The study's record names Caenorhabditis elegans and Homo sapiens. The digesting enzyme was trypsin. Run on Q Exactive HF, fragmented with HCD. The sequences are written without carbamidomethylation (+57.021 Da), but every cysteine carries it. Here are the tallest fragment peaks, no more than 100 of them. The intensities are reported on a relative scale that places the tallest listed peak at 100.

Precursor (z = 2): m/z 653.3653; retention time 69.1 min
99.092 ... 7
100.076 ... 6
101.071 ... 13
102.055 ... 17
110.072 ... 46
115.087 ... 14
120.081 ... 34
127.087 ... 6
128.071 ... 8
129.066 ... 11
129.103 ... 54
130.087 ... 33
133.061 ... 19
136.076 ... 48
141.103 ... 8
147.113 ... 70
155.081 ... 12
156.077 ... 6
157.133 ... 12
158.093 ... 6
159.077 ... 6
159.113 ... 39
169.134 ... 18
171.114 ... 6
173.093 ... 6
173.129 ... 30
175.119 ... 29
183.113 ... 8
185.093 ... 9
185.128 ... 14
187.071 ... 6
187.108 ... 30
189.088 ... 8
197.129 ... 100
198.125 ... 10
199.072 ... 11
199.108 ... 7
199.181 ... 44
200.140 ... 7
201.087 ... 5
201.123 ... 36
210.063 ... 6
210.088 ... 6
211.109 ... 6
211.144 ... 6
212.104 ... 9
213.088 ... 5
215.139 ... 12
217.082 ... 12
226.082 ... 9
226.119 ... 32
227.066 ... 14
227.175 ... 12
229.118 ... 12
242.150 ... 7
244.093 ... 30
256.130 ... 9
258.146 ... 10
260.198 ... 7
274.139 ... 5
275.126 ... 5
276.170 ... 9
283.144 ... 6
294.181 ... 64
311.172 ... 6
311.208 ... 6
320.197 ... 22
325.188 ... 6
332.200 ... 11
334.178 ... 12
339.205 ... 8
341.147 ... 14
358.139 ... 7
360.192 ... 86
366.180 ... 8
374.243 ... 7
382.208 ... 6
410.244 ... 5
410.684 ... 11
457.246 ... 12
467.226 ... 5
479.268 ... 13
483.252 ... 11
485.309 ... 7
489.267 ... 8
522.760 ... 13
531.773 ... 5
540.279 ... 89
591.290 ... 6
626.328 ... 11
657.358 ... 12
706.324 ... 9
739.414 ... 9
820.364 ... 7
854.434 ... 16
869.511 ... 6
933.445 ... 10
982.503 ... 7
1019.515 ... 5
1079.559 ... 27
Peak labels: 147.113 y1 +K; 260.198 y2 +L; 374.243 y3 +N; 489.267 y4 +D; 626.328 y5 +H; 739.414 y6 +L; 854.434 y7 +D; 982.503 y8 +Q; 1079.559 y9 +P; 540.279 y9++; 227.175 b2 +IL; 129.103 y1-H2O; 130.087 y1-NH3; 531.773 y9-NH3++; 199.181 a2; 339.205 internal LPQ; 341.147 internal PQD; 366.180 internal DLH; 591.290 internal PQDLH; 101.071 immonium Q; 110.072 immonium H
Candidates: {"ILPQDLHDNLK": "very strong, 99%"}
Modified residues: none
Elemental formula: C58H96N16O18
Mass error: +5.5 ppm
Cleavages seen: 9 of 10
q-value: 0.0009
Organism: Caenorhabditis elegans
Neutral mass: 1304.716 Da
Stretches of unproven order: none